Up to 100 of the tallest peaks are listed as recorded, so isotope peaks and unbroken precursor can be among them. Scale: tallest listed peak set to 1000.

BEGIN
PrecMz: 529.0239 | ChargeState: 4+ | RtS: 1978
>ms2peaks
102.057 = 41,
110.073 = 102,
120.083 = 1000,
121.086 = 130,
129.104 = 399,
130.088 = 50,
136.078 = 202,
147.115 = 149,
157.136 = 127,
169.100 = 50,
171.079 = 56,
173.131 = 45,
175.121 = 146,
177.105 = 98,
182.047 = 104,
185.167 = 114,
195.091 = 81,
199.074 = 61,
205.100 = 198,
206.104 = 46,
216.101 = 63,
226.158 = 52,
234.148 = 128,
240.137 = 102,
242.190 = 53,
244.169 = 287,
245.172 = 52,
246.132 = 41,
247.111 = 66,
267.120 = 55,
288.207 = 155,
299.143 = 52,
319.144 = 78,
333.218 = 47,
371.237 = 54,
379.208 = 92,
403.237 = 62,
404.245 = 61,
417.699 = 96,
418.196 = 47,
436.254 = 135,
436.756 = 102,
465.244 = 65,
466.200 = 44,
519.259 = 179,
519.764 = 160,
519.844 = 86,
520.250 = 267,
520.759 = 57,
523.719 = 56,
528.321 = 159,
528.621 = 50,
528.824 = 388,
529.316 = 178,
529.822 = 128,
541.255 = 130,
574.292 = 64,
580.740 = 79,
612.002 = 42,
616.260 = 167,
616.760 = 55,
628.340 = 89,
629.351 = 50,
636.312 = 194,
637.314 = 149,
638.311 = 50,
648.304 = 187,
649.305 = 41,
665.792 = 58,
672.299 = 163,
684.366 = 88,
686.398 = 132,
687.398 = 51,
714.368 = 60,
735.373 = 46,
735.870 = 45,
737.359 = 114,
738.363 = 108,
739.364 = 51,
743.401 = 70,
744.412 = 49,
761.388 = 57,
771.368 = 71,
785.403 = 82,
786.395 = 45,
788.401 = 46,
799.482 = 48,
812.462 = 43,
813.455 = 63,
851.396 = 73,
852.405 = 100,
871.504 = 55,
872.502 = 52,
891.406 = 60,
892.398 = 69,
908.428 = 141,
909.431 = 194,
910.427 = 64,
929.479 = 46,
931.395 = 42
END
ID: DM[Oxidation]QNNRPIKAPALEDQTR - 0.90
Mods: oxidation on M2
Calculated mass: 2112.0382 Da
Intensity explained: 8%
Bond coverage: 5 of 17
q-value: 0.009
Measured neutral mass: 2112.066 Da
Residues whose order the peaks leave open: D1-A10, P11-A12, D15-T17
Annotated peaks:
- imm(E), 102.057
- y1, 175.121
- b2-CH4SO, 199.074
- y8^2, 465.244
- y4, 519.259
- y5, 648.304
- y5 M+1, 649.305
- y6, 761.388
- y8, 929.479
Looks chimeric with: VLGHQSYVANDC[Carbamidomethyl]VMHNDR, charge 4, m/z 529.50; its peaks: y4 541.255, y5 672.299, y6 771.368, b7 785.403, y7 931.395

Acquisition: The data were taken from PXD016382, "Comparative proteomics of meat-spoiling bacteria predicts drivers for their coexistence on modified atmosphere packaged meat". Proteolysis was carried out with trypsin. Note that the data were acquired on Q Exactive HF-X with HCD fragmentation.